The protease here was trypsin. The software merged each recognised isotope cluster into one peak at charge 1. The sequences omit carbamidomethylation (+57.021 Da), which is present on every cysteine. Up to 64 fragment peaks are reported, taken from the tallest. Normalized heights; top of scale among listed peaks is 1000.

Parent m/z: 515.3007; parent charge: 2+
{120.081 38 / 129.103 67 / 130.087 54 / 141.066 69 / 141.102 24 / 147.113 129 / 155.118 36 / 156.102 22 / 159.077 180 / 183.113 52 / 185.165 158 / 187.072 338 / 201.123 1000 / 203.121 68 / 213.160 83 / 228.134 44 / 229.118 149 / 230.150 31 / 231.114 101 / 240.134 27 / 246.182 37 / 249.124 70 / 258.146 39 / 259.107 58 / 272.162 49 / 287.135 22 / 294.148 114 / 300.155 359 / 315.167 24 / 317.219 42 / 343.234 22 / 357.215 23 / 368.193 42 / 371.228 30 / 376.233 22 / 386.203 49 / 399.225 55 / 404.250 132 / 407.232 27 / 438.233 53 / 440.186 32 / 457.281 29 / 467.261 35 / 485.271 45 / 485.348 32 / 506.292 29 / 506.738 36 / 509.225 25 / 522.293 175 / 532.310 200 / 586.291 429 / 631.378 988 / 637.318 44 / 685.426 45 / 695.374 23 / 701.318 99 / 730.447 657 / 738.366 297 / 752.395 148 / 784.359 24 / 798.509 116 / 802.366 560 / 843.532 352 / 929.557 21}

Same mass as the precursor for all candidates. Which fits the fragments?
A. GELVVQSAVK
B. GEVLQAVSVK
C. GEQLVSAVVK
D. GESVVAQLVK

A, that is, GELVVQSAVK. For the b and y ions, the match counts are 11 for A, 6 for B, 4 for C and 4 for D.

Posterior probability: 0.99
Fragment annotation: 147.113 -> y1, 246.182 -> y2, 317.219 -> y3, 404.250 -> y4, 532.310 -> y5, 631.378 -> y6, 730.447 -> y7, 843.532 -> y8, 187.072 -> b2, 300.155 -> b3, 399.225 -> b4, 129.103 -> y1-H2O, 130.087 -> y1-NH3, 258.146 -> y5-NH3++, 357.215 -> y7-NH3++, 695.374 -> b7-H2O, 159.077 -> a2, 272.162 -> a3, 371.228 -> a4, 506.292 -> precursor-H2O++, 185.165 -> internal LV-CO, 213.160 -> internal LV, 228.134 -> internal VQ, 287.135 -> internal QSA, 315.167 -> internal VQS, 386.203 -> internal VQSA